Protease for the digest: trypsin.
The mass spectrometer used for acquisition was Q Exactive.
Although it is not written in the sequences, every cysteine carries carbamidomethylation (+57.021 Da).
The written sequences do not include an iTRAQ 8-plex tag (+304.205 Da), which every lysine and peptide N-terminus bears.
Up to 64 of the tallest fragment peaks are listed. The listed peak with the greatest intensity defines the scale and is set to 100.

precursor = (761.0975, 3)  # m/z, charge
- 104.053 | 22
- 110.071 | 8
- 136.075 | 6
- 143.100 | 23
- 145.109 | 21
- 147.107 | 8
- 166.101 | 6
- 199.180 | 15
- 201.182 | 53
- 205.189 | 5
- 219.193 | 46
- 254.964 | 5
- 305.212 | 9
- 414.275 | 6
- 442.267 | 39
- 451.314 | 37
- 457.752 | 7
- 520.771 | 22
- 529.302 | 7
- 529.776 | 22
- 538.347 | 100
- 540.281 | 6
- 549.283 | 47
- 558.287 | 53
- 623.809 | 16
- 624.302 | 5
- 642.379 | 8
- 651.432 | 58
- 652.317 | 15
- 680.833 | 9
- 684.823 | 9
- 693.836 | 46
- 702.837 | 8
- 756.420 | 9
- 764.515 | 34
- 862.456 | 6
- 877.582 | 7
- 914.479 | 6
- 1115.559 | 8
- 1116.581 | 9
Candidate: HSLGGGTGSGMGTLLISK
Match probability: 65%
Runners-up: HSLGGGTGSGMGTLLLSK (prob. 30%)
Measured neutral mass: 2280.271 Da
Ions assigned (top candidate): {"104.053": "Imm-M", "110.071": "Imm-H", "305.212": "cleaved tag", "414.275": "a1", "442.267": "b1", "451.314": "y1", "457.752": "b7++", "520.771": "b9-H2O++", "529.302": "b2", "529.776": "b9++", "538.347": "y2", "549.283": "b10-H2O++", "558.287": "b10++", "623.809": "b11++", "642.379": "b3", "651.432": "y3", "652.317": "b12++", "693.836": "b13-H2O++", "702.837": "b13++", "756.420": "b5", "764.515": "y4", "877.582": "y5", "914.479": "b7", "1115.559": "b10"}